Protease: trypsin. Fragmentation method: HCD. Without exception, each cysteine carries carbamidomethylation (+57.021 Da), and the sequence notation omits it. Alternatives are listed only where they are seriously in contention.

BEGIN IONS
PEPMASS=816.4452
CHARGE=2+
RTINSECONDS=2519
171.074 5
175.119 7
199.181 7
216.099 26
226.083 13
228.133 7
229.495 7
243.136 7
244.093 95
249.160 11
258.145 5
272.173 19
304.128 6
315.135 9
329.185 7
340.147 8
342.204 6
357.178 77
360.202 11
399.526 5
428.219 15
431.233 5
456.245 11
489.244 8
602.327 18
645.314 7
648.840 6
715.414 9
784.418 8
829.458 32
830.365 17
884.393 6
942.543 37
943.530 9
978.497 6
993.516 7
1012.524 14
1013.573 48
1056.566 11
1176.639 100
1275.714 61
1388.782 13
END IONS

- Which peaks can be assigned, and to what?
  175.119 is y1+ +R; 360.202 is y3+ +NA; 489.244 is y4+ +E; 602.327 is y5+ +L; 715.414 is y6+ +I; 829.458 is y7+ +N; 942.543 is y8+ +L; 1013.573 is y9+ +A; 1176.639 is y10+ +Y; 1275.714 is y11+ +V; 1388.782 is y12+ +I; 244.093 is b2+ +NE; 357.178 is b3+ +I; 456.245 is b4+ +V; 226.083 is b2-H2O+; 340.147 is b3-NH3+; 216.099 is a2+; 329.185 is a3+; 228.133 is int LN; 243.136 is int EI; 342.204 is int EIV

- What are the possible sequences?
  * NEIVYALNILENAR	99%

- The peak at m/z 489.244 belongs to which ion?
  m/z 489.244 is due to y4+, that is, the last 4 residues (ENAR), charge 1+.

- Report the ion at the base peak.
  Peak m/z 1176.639 -> y10+: the last 10 residues (YALNILENAR), charge 1+.

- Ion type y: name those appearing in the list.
  y1, y3, y4, y5, y6, y7, y8, y9, y10, y11 and y12.

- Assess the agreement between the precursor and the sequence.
  The expected m/z is 816.4412, making the error +4.9 ppm.